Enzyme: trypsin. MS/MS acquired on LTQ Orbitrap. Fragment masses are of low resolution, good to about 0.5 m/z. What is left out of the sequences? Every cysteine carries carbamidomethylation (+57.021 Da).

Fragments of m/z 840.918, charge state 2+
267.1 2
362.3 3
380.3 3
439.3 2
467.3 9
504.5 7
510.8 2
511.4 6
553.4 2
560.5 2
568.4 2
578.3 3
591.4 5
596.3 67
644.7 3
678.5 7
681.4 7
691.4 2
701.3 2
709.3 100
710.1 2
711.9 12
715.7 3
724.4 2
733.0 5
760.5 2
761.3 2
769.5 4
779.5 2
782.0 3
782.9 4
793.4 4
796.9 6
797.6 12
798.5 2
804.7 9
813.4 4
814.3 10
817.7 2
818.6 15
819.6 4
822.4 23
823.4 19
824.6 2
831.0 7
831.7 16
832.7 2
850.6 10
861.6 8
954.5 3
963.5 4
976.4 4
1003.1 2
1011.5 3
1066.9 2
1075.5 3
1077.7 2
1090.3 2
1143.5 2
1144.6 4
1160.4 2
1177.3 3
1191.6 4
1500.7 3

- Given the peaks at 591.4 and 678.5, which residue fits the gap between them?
  The peaks are 87.1 apart, matching serine (S) with residue mass 87.0.

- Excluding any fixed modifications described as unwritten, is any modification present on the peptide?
  Yes - a heavy SILAC label on R15.

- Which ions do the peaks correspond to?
  y4 = 504.5, y5 = 591.4, y6 = 678.5, y7 = 793.4, y8 = 850.6, y9 = 963.5, y10 = 1077.7, y11 = 1191.6, y11²⁺ = 596.3, y13²⁺ = 733.0, y14²⁺ = 797.6, b10 = 1090.3, b11 = 1177.3, b14 = 1500.7, b6-NH3 = 701.3, b7-H2O = 813.4, b7-NH3 = 814.3

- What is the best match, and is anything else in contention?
  SECLNNIGDSSPLIR[Label:13C(6)], probability 0.99

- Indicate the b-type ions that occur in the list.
  b10, b11 and b14.

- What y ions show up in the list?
  y4, y5, y6, y7, y8, y9, y10, y11, y13 and y14.